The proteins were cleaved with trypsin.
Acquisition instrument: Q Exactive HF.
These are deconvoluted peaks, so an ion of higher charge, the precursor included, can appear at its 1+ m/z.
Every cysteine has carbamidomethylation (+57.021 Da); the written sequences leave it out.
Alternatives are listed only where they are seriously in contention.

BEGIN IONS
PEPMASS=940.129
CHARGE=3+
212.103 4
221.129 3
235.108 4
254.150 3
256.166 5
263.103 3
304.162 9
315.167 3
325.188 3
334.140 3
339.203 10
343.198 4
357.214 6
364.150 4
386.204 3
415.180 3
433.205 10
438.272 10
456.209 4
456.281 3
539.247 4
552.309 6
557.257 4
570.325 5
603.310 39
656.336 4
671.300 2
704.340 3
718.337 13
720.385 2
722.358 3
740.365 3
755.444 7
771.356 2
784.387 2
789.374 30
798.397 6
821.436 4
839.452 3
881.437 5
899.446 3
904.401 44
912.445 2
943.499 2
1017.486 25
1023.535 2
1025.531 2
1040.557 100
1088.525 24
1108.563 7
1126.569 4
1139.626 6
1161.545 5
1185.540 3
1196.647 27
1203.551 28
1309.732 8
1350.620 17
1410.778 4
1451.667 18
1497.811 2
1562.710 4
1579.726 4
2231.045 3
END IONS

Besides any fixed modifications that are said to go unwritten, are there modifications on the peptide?
The answer is no.

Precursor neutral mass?
(m/z − 1.00728) × 3 = 2817.365 Da.

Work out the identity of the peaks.
y2 (304.162); y3 (433.205); y5 (603.310); y6 (718.337); y7 (789.374); y8 (904.401); y9 (1017.486); y10 (1088.525); y11 (1203.551); y12 (1350.620); y13 (1451.667); y14 (1579.726); b3 (256.166); b4 (357.214); b5 (456.281); b6 (570.325); b11 (1025.531); b12 (1126.569); y11-H2O (1185.540); y14-NH3 (1562.710); y21-H2O (2231.045); b4-H2O (339.203); b5-H2O (438.272); b6-H2O (552.309); b12-H2O (1108.563); internal NP (212.103); internal FD-CO (235.108); internal FD (263.103); internal TVN (315.167); internal TLQ-H2O (325.188); internal FDA (334.140); internal TLQ (343.198); internal TFD (364.150); internal ATVN (386.204); internal DALD (415.180); internal PATGE (456.209); internal PATGET (557.257)

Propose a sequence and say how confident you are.
* AIATVNPATGETLQTFDALDADGIEER | confident

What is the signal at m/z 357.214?
The identity of the m/z 357.214 peak is b4: the first 4 residues (AIAT), charge 1+.

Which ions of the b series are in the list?
b3, b4, b5, b6, b11 and b12.

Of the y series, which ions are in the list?
y2, y3, y5, y6, y7, y8, y9, y10, y11, y12, y13 and y14.